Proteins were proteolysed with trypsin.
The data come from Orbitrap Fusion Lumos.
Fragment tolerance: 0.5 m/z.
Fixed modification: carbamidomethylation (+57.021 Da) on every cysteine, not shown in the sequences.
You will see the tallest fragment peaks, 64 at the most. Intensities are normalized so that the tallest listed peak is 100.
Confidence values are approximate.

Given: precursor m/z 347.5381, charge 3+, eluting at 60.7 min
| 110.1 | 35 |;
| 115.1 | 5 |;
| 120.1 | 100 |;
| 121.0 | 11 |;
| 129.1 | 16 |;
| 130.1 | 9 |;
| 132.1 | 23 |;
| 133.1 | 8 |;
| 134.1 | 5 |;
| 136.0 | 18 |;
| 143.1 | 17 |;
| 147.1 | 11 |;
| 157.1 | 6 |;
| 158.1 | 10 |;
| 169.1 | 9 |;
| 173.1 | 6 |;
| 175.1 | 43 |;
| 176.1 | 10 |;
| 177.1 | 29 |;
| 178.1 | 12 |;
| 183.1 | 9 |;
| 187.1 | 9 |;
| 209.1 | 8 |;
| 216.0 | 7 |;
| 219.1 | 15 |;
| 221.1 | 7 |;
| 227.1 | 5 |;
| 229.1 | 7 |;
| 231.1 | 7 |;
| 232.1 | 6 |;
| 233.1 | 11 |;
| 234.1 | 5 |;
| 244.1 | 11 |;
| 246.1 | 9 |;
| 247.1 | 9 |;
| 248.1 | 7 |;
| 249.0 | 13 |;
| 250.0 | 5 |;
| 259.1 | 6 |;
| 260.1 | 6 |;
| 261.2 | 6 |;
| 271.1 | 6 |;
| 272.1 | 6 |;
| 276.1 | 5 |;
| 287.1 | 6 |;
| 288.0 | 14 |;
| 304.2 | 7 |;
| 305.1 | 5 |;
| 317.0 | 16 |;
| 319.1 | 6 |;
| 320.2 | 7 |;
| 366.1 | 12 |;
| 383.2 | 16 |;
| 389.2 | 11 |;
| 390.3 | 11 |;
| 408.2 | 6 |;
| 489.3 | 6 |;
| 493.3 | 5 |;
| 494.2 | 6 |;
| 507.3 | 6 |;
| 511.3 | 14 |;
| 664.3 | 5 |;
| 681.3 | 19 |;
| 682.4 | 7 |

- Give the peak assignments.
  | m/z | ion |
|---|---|
| 110.1 | immonium H |
| 120.1 | immonium F |
| 158.1 | y(1)-NH3 |
| 175.1 | y(1) |
| 209.1 | b(4) 2+ or y(5) 3+ |
| 229.1 | y(2)-NH3 |
| 233.1 | a(2) |
| 246.1 | y(2) |
| 366.1 | y(3)-NH3 |
| 383.2 | y(3) |
| 511.3 | y(4) |
| 681.3 | y(6) |
| 682.4 | y(6) 13C |

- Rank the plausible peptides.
  LFVGLQHAR
Estimated confidence: very strong, 99%
Other candidates: nothing close